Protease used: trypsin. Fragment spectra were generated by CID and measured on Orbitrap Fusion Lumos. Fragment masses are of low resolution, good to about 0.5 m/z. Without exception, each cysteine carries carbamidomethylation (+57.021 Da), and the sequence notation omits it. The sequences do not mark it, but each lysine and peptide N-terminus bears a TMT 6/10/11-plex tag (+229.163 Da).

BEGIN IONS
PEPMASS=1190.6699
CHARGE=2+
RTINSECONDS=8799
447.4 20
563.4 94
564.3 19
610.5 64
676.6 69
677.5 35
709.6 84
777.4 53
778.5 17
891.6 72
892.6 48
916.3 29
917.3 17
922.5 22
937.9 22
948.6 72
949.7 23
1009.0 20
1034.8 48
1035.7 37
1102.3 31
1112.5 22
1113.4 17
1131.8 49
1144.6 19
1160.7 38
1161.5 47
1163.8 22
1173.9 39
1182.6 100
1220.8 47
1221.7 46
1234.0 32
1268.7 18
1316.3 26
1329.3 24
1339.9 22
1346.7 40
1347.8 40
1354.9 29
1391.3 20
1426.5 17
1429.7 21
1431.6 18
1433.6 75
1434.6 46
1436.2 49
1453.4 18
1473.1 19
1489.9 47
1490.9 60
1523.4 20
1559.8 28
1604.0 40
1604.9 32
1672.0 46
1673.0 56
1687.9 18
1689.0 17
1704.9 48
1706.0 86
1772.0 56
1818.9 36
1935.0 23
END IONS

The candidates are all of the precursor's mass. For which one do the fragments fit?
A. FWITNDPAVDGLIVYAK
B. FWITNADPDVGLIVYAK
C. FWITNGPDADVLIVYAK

(C)

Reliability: 0.99
What each peak is: 447.4 -> y2 | 610.5 -> y3 | 709.6 -> y4 | 1034.8 -> y7 | 1220.8 -> y9 | 1489.9 -> y12 | 1604.0 -> y13 | 1704.9 -> y14 | 563.4 -> b2 | 676.6 -> b3 | 891.6 -> b5 | 948.6 -> b6 | 1160.7 -> b8 | 1346.7 -> b10 | 1672.0 -> b13 | 1687.9 -> y14-NH3 | 564.3 -> b2 13C | 677.5 -> b3 13C | 892.6 -> b5 13C | 949.7 -> b6 13C | 1035.7 -> y7 13C | 1347.8 -> b10 13C | 1604.9 -> y13 13C | 1673.0 -> b13 13C | 1689.0 -> y14-NH3 13C